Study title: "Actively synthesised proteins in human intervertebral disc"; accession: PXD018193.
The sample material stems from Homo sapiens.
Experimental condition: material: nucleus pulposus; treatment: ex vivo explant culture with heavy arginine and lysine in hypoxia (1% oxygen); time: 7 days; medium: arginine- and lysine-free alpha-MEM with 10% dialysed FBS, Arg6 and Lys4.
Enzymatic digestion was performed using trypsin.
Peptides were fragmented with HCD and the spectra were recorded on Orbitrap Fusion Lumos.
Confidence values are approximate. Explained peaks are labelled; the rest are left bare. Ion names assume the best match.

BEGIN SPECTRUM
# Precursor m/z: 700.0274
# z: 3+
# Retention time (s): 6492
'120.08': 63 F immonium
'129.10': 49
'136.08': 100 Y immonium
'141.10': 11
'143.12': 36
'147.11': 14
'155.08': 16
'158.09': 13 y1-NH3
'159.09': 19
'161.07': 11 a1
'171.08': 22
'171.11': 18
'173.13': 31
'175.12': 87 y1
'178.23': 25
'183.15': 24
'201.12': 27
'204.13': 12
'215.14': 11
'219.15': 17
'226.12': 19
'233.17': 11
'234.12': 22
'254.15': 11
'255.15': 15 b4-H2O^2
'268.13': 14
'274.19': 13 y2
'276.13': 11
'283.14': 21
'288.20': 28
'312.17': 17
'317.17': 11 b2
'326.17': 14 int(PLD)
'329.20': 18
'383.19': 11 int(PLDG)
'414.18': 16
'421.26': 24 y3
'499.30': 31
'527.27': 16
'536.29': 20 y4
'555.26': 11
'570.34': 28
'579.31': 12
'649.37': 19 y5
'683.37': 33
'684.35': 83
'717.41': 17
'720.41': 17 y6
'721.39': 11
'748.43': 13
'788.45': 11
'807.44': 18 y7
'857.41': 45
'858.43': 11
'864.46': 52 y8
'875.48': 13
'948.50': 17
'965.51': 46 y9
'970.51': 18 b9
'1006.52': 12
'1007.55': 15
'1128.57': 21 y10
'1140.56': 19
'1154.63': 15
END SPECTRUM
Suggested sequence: (+57.02)-MKPLDGSALYTGSALDFVR (confidence 0.70)